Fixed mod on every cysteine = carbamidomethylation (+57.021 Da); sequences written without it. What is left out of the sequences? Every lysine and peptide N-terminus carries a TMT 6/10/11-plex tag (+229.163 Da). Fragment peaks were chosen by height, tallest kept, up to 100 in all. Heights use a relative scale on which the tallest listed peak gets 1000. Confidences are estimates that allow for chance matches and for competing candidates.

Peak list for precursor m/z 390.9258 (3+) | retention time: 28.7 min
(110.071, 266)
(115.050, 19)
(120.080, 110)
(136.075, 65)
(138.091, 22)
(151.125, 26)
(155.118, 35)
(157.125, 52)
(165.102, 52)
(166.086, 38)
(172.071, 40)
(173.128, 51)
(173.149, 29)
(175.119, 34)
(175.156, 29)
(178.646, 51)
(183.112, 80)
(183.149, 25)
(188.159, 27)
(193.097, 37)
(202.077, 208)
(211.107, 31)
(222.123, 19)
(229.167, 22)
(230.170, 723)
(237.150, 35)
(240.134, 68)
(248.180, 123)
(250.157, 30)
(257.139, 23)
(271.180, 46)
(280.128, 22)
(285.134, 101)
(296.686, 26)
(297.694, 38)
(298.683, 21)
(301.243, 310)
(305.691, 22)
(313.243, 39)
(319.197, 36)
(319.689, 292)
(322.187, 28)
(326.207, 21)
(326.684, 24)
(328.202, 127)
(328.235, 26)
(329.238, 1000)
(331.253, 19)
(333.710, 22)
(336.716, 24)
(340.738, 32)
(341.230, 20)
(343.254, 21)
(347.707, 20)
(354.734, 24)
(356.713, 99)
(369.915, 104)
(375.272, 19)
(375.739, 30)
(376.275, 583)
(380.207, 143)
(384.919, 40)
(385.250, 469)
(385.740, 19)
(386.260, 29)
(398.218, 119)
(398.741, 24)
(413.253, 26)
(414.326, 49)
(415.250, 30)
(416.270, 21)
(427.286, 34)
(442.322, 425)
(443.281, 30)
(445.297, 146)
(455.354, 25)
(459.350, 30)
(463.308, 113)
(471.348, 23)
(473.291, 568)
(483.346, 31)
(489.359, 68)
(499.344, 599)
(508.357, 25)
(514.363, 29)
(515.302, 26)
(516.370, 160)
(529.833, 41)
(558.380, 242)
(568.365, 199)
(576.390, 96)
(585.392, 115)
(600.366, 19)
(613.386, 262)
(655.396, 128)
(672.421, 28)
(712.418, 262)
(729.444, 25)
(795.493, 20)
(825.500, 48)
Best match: VLGNLS(-18.01)K
How sure: 0.90
Formula: C48[13C]8H97N11[15N]2O13; Theoretical neutral mass: 1169.7538 Da; Mass error: +1.5 ppm; Share of listed intensity explained: 59%; Measured neutral mass: 1169.756 Da; Residues whose order the peaks leave open: none
Assignments: [(155.118, "int. LS(-18.01)-CO"), (165.102, "int. LS(-18.01)-H2O"), (172.071, "int. GN"), (183.112, "int. LS(-18.01)"), (230.170, "whole tag"), (271.180, "y3-NH3^2"), (301.243, "a1"), (328.202, "y4-NH3^2"), (329.238, "b1"), (336.716, "y4^2"), (356.713, "y5-NH3^2"), (376.275, "y1"), (384.919, "p-H2O^3"), (385.250, "p-NH3^3"), (413.253, "y6-NH3^2"), (414.326, "a2"), (427.286, "y2-H2O"), (442.322, "b2"), (445.297, "y2"), (471.348, "a3"), (499.344, "b3"), (558.380, "y3"), (585.392, "a4"), (613.386, "b4"), (655.396, "y4-NH3"), (672.421, "y4"), (712.418, "y5-NH3"), (729.444, "y5"), (795.493, "b6"), (825.500, "y6-NH3")]

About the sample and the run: In terms of species, the sample is from Chryseobacterium sp. P567. Digestion protease: trypsin. Which instrument and fragmentation? Orbitrap Exploris 480 and HCD.